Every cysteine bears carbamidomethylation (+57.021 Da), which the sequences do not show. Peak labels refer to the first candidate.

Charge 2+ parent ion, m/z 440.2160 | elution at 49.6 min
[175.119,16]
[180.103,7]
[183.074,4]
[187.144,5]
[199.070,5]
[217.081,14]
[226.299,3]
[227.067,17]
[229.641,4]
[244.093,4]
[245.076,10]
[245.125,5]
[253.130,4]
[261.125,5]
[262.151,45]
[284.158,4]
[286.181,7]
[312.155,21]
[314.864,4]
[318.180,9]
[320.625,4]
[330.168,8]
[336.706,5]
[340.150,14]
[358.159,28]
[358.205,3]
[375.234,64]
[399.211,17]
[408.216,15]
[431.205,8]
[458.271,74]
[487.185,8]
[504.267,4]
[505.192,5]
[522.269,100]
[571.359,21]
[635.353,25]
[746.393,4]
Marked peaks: 175.119 -> y1; 262.151 -> y2; 375.234 -> y3; 522.269 -> y4; 635.353 -> y5; 318.180 -> y5^2; 245.076 -> b2; 358.159 -> b3; 505.192 -> b4; 245.125 -> y2-NH3; 358.205 -> y3-NH3; 458.271 -> y4-CH4SO; 286.181 -> y5-CH4SO^2; 227.067 -> b2-H2O; 340.150 -> b3-H2O; 487.185 -> b4-H2O; 217.081 -> a2; 330.168 -> a3; 408.216 -> precursor-CH4SO^2; 431.205 -> precursor-H2O^2; 261.125 -> int(LM(ox))
Leading candidate: (fo)-DTLM(ox)ISR, probability 0.75 / DT(fo)LM(ox)ISR, probability 0.10
Precursor neutral mass: 878.417 Da

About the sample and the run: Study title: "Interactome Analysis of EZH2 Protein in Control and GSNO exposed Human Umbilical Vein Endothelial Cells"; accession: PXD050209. Biological source: Homo sapiens. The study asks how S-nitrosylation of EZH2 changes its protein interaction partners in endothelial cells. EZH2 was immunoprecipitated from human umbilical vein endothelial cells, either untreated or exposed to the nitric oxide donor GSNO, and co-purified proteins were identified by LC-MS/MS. Recorded for this sample: strain: HUVEC; material: endothelial cell lysate; extract: EZH2 immunoprecipitate. Proteolysis was carried out with trypsin. The peptide ions were fragmented by HCD; the mass spectrometer was Orbitrap Exploris 240.